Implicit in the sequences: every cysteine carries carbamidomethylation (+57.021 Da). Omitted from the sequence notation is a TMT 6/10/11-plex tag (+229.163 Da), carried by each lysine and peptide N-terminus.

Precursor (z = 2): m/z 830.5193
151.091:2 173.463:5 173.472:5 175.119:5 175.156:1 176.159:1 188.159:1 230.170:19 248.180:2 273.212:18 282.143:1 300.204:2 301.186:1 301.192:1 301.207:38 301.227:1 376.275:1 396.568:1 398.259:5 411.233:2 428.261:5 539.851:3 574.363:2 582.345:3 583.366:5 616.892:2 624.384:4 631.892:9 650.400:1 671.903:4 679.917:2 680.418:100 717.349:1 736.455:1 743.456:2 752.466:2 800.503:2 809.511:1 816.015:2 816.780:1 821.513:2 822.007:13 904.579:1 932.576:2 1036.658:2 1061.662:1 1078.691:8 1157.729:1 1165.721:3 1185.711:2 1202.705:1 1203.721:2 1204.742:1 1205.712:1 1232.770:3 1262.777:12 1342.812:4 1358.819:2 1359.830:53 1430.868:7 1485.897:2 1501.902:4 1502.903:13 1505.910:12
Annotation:
175.119  y1
230.170  cleaved tag
273.212  a1
282.143  int(PPS)
301.207  b1
398.259  b2
411.233  y4-NH3
428.261  y4
539.851  y8++
574.363  y9-H2O++
582.345  b4
583.366  y9++
616.892  b8++
624.384  y6
631.892  y10++
671.903  y11-NH3++
680.418  y11++
736.455  int(PPSPK)
743.456  b11++
821.513  precursor-H2O++
822.007  precursor-NH3++
1036.658  b6
1061.662  y8-NH3
1078.691  y8
1165.721  y9
1232.770  b8
1262.777  y10
1342.812  y11-NH3
1359.830  y11
Rank 1: APPSPKPVPGVR
Assignment confidence: very high, 99%
Close rivals: nothing close
PTMs: only the fixed ones | Elemental formula: C71[13C]8H132N18[15N]2O18 | Monoisotopic mass: 1659.0238 Da | Error: +0.2 ppm | Protein match: Phosphoacetylglucosamine mutase (CTHT_0052760, G0SDR9) | Protein positions: 271-282 | Precursor neutral mass: 1659.024 Da

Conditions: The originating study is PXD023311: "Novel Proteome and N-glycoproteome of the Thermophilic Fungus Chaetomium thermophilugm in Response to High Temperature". Organism(s): Thermochaetoides thermophila. Sample details: strain: CGMCC 3.17990; material: mycelium; medium: CCM medium; time: 3 days growth; temperature: 30, 50 and 55 °C mixed in one TMT set; fraction: 15. Enzyme used for proteolysis: trypsin. Instrument and fragmentation method: Q Exactive Plus, HCD.